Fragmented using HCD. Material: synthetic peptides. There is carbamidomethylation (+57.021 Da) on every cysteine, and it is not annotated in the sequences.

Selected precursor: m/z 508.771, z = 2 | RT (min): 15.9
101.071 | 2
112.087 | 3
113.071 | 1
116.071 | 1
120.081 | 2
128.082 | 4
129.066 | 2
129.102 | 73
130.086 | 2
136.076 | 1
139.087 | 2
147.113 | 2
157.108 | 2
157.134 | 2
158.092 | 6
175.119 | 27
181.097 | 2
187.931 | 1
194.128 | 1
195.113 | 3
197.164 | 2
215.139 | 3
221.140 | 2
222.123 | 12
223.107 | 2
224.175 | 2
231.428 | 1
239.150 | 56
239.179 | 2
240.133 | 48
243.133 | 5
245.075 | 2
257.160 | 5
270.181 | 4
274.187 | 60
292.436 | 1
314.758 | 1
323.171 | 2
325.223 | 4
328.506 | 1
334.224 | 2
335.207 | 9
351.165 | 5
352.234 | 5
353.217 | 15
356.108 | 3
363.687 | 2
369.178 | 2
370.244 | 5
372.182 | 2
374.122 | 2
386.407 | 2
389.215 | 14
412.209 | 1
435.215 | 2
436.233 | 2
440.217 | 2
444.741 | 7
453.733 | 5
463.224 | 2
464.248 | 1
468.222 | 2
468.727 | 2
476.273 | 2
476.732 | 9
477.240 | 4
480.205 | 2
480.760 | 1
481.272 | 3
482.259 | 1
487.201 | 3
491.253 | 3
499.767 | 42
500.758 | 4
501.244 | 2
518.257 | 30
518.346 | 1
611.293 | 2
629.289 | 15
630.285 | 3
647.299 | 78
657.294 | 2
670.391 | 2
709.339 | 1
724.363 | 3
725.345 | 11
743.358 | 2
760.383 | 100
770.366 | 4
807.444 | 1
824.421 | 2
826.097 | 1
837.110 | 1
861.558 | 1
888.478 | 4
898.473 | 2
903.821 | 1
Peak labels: 175.119 [y(1) +R], 274.187 [y(2) +V], 389.215 [y(3) +D], 518.257 [y(4) +E], 647.299 [y(5) +E], 760.383 [y(6) +I], 888.478 [y(7) +K], 444.741 [y(7)++], 257.160 [b(2) +QK], 370.244 [b(3) +I], 743.358 [b(6) +EED], 372.182 [b(6)++], 157.108 [y(1)-H2O], 158.092 [y(1)-NH3], 629.289 [y(5)-H2O], 436.233 [y(7)-NH3++], 239.150 [b(2)-H2O], 240.133 [b(2)-NH3], 352.234 [b(3)-H2O], 353.217 [b(3)-NH3], 481.272 [b(4)-H2O], 482.259 [b(4)-NH3], 725.345 [b(6)-H2O], 824.421 [b(7)-H2O], 101.071 [a(1)], 499.767 [precursor-H2O++], 215.139 [int(IE-CO)], 243.133 [int(IE)], 245.075 [int(ED)], 356.108 [int(EED-H2O)], 374.122 [int(EED)], 487.201 [int(IEED)], 112.087 [immonium R-NH3]
Best candidate: QKIEEDVR, 99%
PTMs: none | Formula: C42H73N13O16 | Explained intensity: 71% | Bond coverage: 7 of 7 | Order not fixed by the main ion series: none